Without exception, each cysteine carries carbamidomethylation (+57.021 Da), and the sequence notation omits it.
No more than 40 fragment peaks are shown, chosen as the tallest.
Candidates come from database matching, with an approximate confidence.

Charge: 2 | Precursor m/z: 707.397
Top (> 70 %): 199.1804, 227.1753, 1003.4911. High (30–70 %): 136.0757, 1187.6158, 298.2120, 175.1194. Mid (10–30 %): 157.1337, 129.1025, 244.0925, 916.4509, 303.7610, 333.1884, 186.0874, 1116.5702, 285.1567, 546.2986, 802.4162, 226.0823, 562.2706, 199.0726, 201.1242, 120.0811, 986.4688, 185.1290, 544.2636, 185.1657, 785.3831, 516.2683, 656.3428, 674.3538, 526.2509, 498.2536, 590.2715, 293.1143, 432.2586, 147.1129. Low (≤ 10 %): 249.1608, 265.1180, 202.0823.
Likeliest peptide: LIAISNQQNVSAR, secure, 99%
Molecular formula: C59H104N20O20
Calculated mass: 1412.7736 Da
Explained intensity: 65%
Backbone bonds with an ion: 10 of 12
Protein: GH11113p (Galk, Q95U34)
Position in protein: 412-424
Organism: Drosophila melanogaster
Order not fixed by the main ion series: S11-A12
Marked peaks: 157.1337 = IA-CO internal; 175.1194 = y1+; 185.1290 = IA internal; 199.1804 = a2+; 201.1242 = IS internal; 202.0823 = SN internal; 227.1753 = b2+; 298.2120 = b3+; 333.1884 = y3+; 432.2586 = y4+; 546.2986 = y5+; 656.3428 = y6-H2O+; 674.3538 = y6+; 785.3831 = y7-NH3+; 802.4162 = y7+; 916.4509 = y8+; 986.4688 = y9-NH3+; 1003.4911 = y9+; 1116.5702 = y10+; 1187.6158 = y11+

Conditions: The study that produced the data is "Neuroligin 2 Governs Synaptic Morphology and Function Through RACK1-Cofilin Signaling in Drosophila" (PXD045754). Sample source (organism): Drosophila melanogaster. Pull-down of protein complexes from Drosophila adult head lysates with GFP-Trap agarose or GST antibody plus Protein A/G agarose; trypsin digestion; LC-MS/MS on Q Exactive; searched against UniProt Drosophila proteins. Sample conditions: extract: affinity pull-down. Digest: trypsin. Spectra were recorded on Q Exactive using HCD fragmentation.